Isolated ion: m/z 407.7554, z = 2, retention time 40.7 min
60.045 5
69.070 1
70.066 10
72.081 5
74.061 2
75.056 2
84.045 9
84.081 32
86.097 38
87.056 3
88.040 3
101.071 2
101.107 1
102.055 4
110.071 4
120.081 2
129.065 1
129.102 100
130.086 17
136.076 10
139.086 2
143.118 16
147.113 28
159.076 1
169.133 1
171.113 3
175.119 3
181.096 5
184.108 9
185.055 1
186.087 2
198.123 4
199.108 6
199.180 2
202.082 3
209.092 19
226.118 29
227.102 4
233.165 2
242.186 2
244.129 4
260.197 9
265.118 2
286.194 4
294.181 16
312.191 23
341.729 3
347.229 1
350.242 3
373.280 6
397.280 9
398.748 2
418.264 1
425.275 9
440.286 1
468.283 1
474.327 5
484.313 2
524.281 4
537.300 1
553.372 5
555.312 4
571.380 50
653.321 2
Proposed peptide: DKPTLIK (fair, 75%) / DKPTIIK (speculative, 20%)
Mass alone cannot separate the I and L versions.
Neutral mass: 813.496 Da
Assigned peaks for the first candidate:
imm(P) 70.066
imm(T) 74.061
imm(K-NH3) 84.081
imm(L/I) 86.097
a_1 88.040
imm(K) 101.107
y_1-H2O 129.102
y_1-NH3 130.086
y_1 147.113
internal-PT-CO 171.113
internal-PT-H2O 181.096
internal-PT 199.108
b_2-H2O 226.118
b_2-NH3 227.102
y_2-H2O 242.186
b_2 244.129
y_2 260.197
y_5^2+ 286.194
internal-PTL-H2O 294.181
internal-PTL 312.191
y_6-NH3^2+ 341.729
y_6^2+ 350.242
y_3 373.280
p-H2O^2+ 398.748
internal-PTLI 425.275
internal-KPTL 440.286
y_4 474.327
b_5-H2O 537.300
y_5-H2O 553.372
b_5 555.312
y_5 571.380

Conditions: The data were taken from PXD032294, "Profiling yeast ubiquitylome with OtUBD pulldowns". The material is from Saccharomyces cerevisiae. Yeast grown in YPD to mid-log phase and lysed by cryogrinding with NEM. Lysate was native or urea-denatured, then pulled down with OtUBD or control resin and eluted with glycine pH 2.5. Proteins were MMTS-alkylated, trypsin-digested and analysed by LC-MS/MS on a Q Exactive. Recorded for this sample: material: whole cell lysate, affinity pulldown eluate; medium: YPD; time: mid-exponential phase. The sample was digested using trypsin. Measurements were performed with Q Exactive as the instrument.